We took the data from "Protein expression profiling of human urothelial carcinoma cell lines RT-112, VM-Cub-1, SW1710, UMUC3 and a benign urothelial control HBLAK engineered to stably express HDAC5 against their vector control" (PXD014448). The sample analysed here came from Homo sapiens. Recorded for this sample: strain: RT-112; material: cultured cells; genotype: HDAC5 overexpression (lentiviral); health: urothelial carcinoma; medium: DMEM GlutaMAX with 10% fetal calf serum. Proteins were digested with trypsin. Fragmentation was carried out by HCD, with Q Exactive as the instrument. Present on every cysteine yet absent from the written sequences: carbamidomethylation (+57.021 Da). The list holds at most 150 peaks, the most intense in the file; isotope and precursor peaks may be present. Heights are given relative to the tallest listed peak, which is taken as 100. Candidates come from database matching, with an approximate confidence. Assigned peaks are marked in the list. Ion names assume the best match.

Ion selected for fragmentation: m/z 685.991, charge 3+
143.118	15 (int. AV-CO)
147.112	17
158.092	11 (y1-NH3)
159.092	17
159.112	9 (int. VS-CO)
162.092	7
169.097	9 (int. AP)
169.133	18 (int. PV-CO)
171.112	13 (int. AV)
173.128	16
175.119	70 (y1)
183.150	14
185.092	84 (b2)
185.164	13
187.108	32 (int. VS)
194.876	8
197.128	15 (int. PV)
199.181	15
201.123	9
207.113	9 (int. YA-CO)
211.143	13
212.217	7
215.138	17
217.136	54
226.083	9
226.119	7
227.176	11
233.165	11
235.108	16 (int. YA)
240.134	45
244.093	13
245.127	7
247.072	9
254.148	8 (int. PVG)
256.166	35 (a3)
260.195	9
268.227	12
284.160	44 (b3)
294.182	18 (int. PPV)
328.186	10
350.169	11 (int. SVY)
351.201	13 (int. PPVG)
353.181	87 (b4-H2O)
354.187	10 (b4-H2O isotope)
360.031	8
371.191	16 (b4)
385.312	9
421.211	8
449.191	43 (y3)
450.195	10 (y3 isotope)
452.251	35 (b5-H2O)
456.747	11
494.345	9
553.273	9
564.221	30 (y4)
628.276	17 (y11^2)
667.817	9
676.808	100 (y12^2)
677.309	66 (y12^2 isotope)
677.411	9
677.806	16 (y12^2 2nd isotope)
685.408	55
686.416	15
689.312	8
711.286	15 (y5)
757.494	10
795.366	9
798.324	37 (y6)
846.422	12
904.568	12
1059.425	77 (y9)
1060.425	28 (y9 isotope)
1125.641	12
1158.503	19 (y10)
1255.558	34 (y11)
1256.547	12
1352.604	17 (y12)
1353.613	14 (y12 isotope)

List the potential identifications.
(ac)-AAVSVYAPPVGGFSFDNCR
Assignment confidence: almost certain, 99%
Other possibilities: -

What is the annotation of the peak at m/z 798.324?
m/z 798.324 is y6: the last 6 residues (SFDNCR), charge 1+.

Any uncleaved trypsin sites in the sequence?
Zero.

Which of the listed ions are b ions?
b2, b3 and b4.

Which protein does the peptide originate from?
Proteasome subunit beta type-7 (PSMB7, Q99436), residues 2 to 20.